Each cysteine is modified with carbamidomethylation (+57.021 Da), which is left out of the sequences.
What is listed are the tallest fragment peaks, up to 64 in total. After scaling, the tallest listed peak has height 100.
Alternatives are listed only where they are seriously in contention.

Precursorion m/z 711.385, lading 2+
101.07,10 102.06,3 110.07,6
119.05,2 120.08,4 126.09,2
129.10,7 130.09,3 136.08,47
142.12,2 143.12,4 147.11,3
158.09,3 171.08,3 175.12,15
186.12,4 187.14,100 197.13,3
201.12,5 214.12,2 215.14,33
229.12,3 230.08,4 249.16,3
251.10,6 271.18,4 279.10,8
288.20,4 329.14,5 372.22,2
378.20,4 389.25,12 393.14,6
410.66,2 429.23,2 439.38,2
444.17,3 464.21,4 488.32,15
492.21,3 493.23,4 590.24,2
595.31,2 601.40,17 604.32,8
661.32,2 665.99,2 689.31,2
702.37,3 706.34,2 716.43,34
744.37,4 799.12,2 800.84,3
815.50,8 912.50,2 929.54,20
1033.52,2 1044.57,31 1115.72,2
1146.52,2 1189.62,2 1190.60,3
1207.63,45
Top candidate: TLYDNVDIVTIR (99%)
Modifications: none
Calculated mass: 1420.7562 Da
Explained intensity: 86%
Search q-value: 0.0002
Species: Brugia malayi
Peak annotations:
101.07,10[none] 102.06,3[none] 110.07,6[none]
119.05,2[none] 120.08,4[none] 126.09,2[none]
129.10,7[none] 130.09,3[none] 136.08,47[Imm-Y]
142.12,2[none] 143.12,4[none] 147.11,3[none]
158.09,3[y1-NH3] 171.08,3[none] 175.12,15[y1]
186.12,4[NV-CO internal] 187.14,100[a2] 197.13,3[b2-H2O]
201.12,5[VT internal] 214.12,2[NV internal] 215.14,33[b2]
229.12,3[DI internal] 230.08,4[DN internal] 249.16,3[none]
251.10,6[YD-CO internal] 271.18,4[y2-NH3] 279.10,8[YD internal]
288.20,4[y2] 329.14,5[DNV internal] 372.22,2[y3-NH3]
378.20,4[b3] 389.25,12[y3] 393.14,6[YDN internal]
410.66,2[none] 429.23,2[DIVT internal] 439.38,2[none]
444.17,3[DNVD internal] 464.21,4[none] 488.32,15[y4]
492.21,3[YDNV internal] 493.23,4[b4] 590.24,2[b5-NH3]
595.31,2[y10-H2O^2] 601.40,17[y5] 604.32,8[y10^2]
661.32,2[none] 665.99,2[none] 689.31,2[b6-NH3]
702.37,3[prec-H2O^2] 706.34,2[b6] 716.43,34[y6]
744.37,4[none] 799.12,2[none] 800.84,3[none]
815.50,8[y7] 912.50,2[none] 929.54,20[y8]
1033.52,2[b9] 1044.57,31[y9] 1115.72,2[none]
1146.52,2[none] 1189.62,2[y10-H2O] 1190.60,3[y10-NH3]
1207.63,45[y10]

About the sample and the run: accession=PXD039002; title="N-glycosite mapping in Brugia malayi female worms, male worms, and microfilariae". The sample was obtained from Brugia malayi. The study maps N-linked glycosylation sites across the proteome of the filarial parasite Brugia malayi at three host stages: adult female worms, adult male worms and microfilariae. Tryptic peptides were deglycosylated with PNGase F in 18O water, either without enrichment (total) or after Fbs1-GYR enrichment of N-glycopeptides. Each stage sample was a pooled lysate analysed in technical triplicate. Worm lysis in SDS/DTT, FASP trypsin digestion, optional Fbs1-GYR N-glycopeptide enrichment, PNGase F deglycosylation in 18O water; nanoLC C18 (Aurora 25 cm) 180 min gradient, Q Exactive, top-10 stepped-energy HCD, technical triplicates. Conditions of this sample: material: whole worms; time: adult male; treatment: PNGase F deglycosylation in 18O water; extract: total tryptic peptides (no enrichment). Digestion: trypsin. Mass spectrometer used: Q Exactive.